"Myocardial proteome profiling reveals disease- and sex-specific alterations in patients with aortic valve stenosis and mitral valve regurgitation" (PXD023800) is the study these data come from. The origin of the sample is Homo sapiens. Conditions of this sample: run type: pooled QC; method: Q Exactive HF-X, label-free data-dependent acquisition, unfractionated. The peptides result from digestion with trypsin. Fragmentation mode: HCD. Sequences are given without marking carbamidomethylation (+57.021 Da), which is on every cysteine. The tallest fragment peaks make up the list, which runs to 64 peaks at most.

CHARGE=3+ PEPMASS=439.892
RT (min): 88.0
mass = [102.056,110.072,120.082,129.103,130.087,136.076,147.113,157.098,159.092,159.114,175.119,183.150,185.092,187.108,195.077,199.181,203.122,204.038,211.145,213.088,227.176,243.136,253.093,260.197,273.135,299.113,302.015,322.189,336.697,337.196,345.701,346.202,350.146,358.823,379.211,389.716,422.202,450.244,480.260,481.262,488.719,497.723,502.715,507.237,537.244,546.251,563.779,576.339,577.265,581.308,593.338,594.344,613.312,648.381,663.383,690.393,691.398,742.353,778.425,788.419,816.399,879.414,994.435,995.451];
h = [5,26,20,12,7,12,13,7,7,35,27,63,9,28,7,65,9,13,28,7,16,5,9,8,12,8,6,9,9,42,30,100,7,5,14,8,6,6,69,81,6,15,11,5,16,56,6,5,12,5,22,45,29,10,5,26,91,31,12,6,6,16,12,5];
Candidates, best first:
  LLPDHEYQFR - high, 99%
PTMs: none | Matched intensity: 29% | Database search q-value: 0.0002 | Protein match: Titin (TTN, Q8WZ42) | Location: 19387-19396 | Neutral mass: 1316.654 Da | Order taken from the database: none
Fragment annotation: Imm-E (102.056); Imm-H (110.072); Imm-F (120.082); Imm-Y (136.076); y1 (175.119); a2 (199.181); b2 (227.176); y2 (322.189); int(PDH) (350.146); y3 (450.244); y7-H2O++ (488.719); y7++ (497.723); y8-H2O++ (537.244); y8++ (546.251); y4 (613.312); y5 (742.353); y6 (879.414); y7 (994.435)